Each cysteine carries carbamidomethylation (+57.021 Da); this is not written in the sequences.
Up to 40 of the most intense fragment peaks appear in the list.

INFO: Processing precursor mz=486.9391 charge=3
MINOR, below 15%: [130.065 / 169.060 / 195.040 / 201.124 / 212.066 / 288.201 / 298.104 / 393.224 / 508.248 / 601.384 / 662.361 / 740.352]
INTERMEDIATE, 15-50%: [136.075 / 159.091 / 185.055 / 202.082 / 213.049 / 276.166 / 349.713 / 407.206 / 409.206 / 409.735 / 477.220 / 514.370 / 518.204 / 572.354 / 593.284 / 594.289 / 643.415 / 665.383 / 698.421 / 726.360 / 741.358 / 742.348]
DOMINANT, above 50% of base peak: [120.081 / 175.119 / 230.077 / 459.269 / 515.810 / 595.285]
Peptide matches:
* EGELLVRGPSVFR [near certain, 99%]
Mods: none
Molecular formula: C65H107N19O19
Calculated mass: 1457.7991 Da
Precursor mass error: -2.5 ppm
Bond coverage: 7 of 12
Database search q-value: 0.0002
Precursor neutral mass: 1457.795 Da
What each peak is:
ion	m/z
y9(2+)	515.810
y8(2+)	459.269
imm(F)	120.081
y1	175.119
y10(2+)	572.354
y7(2+)	409.735
y12(2+)	665.383
y6	662.361
b2-H2O	169.060
b3-H2O	298.104

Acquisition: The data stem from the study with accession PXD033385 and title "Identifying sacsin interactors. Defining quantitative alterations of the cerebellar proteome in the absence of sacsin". Species in the dataset: Homo sapiens and Mus musculus. The sample: strain: C57BL/6; material: cerebellum; genotype: wild type; extract: whole tissue lysate (8 M urea); method: Orbitrap Exploris 480. Proteins were proteolysed with trypsin. Method used for fragmentation: HCD.